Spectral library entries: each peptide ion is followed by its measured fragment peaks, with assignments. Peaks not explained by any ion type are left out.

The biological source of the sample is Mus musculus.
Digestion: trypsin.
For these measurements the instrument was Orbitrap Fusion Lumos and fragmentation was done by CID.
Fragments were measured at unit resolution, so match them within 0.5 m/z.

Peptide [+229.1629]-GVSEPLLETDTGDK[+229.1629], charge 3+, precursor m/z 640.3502
376.28/64 y_1
463.43/64 b_7++
491.35/65 y_2
528.09/99 b_8++
548.35/80 y_3
549.34/23 y_3 13C
578.54/68 b_9++
649.35/43 y_4
650.54/22 y_4 13C
686.66/100 b_11++
706.02/83 b_12-H2O++
714.99/23 b_12++ or y_11-H2O++
764.47/45 y_5
812.52/45 b_6
925.54/23 b_7
1054.67/30 b_8
Confidence: 99%

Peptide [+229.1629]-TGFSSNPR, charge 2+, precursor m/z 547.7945
175.09/7 y_1
254.06/4 y_2-H2O
255.11/31 y_2-NH3
272.07/18 y_2
303.14/3 a_1
331.25/15 b_1
369.16/8 y_3-NH3
386.05/4 y_3
388.18/6 b_2
473.17/4 y_4
535.24/10 b_3
538.79/65 precursor-H2O++
560.35/9 y_5
622.32/12 b_4
691.26/6 b_5-H2O
707.37/8 y_6
708.29/3 y_6 13C
709.36/18 b_5
764.31/34 y_7
765.23/4 y_7 13C
795.40/10 a_6
805.46/12 b_6-H2O
806.51/3 b_6-H2O 13C
823.37/100 b_6
824.51/5 b_6 13C
892.48/3 a_7
920.47/11 b_7
Confidence: 99%

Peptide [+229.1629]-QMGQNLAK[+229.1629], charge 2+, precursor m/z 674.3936
376.38/4 y_1
489.37/71 b_2
546.36/25 b_3
646.41/100 a_4
656.41/12 b_4-H2O
990.57/3 y_7
Confidence: 90%

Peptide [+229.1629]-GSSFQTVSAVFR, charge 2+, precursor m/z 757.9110
461.34/14 b_3
736.54/100 b_5
737.49/29 b_5 13C
749.06/72 precursor-H2O++
779.58/19 y_7
819.41/19 b_6-H2O
837.39/26 b_6
907.56/14 y_8
918.51/14 b_7-H2O
936.48/32 b_7
1023.57/17 b_8
1036.55/18 y_9-H2O
1054.59/17 y_9
1094.60/23 b_9
1141.63/15 y_10
1193.65/26 b_10
1228.67/14 y_11
1340.69/30 b_11
1341.64/23 b_11 13C
Confidence: 99%